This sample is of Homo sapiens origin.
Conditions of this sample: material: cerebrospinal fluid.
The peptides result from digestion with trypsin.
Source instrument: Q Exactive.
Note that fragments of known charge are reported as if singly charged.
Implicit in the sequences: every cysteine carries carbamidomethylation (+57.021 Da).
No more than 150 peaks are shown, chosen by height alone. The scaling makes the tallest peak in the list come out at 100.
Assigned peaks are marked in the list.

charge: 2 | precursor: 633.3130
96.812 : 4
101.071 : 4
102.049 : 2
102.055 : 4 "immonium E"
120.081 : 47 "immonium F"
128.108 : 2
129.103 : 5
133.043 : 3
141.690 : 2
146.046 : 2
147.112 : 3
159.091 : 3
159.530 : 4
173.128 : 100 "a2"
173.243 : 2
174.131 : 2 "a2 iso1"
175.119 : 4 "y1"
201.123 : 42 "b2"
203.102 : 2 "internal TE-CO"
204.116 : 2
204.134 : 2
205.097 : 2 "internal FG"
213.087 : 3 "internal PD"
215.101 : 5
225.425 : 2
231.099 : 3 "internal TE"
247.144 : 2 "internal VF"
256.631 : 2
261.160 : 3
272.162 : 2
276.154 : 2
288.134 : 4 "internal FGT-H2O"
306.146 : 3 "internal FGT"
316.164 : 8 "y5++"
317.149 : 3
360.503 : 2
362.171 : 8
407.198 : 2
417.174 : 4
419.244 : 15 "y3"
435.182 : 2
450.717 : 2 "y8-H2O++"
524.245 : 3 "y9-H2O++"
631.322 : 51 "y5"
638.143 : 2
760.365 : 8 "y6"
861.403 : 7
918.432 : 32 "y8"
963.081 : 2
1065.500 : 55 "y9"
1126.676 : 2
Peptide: TVFGTEPDMIR - 99%
PTMs: none; Error: -0.6 ppm; Explained intensity: 81%; Bond coverage: 6 of 10; Protein: Beta-Ala-His dipeptidase (CNDP1, Q96KN2); Location: 436-446; Residues whose order the peaks leave open: T1-V2, G4-T5, P7-D8, M9-I10